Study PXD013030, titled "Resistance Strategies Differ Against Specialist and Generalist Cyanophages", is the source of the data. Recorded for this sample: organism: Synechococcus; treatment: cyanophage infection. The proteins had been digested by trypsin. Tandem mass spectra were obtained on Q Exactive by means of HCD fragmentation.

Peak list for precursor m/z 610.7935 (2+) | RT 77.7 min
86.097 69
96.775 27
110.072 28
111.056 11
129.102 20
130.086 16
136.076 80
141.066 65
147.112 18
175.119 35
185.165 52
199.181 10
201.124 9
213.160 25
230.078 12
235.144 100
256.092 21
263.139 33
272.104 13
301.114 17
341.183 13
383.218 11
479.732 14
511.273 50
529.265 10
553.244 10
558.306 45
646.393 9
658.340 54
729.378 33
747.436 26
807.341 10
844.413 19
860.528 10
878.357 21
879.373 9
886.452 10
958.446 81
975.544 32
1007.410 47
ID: YVNDAFGAAHR, probability 99%
Modifications: none; Monoisotopic mass: 1219.5734 Da; Mass error: -0.8 ppm; Intensity explained: 49%; Cleavages seen: 8 of 10; Termini: one end was not made by the enzyme
Fragment ions: a2 235.144; y9 958.446; immonium Y 136.076; y6 658.340; y5 511.273; y1 175.119; b2 263.139; y7 729.378; immonium H 110.072; y8 844.413; internal-NDA 301.114; y9^2 479.732; internal-ND 230.078; y3 383.218; y10^2 529.265